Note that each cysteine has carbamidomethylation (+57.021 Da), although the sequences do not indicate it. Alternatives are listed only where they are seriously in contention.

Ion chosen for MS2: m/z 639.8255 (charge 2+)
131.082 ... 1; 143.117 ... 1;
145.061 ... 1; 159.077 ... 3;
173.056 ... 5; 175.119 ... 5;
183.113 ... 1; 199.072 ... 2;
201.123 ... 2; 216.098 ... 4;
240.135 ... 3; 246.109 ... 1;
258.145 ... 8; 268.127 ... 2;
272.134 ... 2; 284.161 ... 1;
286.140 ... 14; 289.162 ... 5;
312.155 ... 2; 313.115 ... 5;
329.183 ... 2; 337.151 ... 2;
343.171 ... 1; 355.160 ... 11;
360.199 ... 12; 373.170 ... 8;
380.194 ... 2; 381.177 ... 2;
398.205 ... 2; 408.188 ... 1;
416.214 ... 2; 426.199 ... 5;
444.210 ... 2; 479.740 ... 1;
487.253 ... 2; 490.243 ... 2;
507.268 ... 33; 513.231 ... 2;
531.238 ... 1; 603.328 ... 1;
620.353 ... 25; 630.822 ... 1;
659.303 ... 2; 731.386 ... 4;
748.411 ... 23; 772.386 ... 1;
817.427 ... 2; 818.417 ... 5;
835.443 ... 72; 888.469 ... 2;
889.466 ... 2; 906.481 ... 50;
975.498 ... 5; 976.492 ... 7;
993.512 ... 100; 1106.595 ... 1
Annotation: 131.082 [internal-SA-CO] | 145.061 [a2] | 159.077 [internal-SA] | 173.056 [b2] | 175.119 [y1] | 183.113 [internal-LS-H2O] | 201.123 [internal-LS] | 216.098 [internal-SQ] | 246.109 [internal-SAS] | 258.145 [a3] | 268.127 [b3-H2O] | 272.134 [y2-NH3] | 286.140 [b3] | 289.162 [y2] | 329.183 [internal-SQI] | 343.171 [y3-NH3] | 355.160 [b4-H2O] | 360.199 [y3] | 373.170 [b4] | 416.214 [a5] | 426.199 [b5-H2O] | 444.210 [b5] | 490.243 [y4-NH3] | 507.268 [y4] | 513.231 [b6-H2O] | 531.238 [b6] | 603.328 [y5-NH3] | 620.353 [y5] | 630.822 [precursor-H2O^2] | 659.303 [b7] | 731.386 [y6-NH3] | 748.411 [y6] | 772.386 [b8] | 817.427 [y7-H2O] | 818.417 [y7-NH3] | 835.443 [y7] | 888.469 [y8-H2O] | 906.481 [y8] | 975.498 [y9-H2O] | 976.492 [y9-NH3] | 993.512 [y9] | 1106.595 [y10]
Likeliest peptide: DGLSASQIFANR (confidence 0.99)
Calculated mass: 1277.6364 Da
Precursor mass error: +0.0 ppm
Explained intensity: 94%
Cleavages seen: 10 of 11
From protein: Inosine-5'-monophosphate dehydrogenase (LOC113508532, A0A7E5X472)
Protein's organism: Trichoplusia ni
Observed mass: 1277.636 Da
Order taken from the database: D1-G2

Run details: The study covers Spodoptera frugiperda and Trichoplusia ni. Sample details: strain: High Five; material: cells; extract: tryptic peptides, high pH reversed-phase prefractionated; method: MaxQuant Andromeda peak list, HCD FTMS. Cleavage enzyme: trypsin. Peaks come from MaxQuant's processed lists, in which most multiply charged fragments are given as 1+.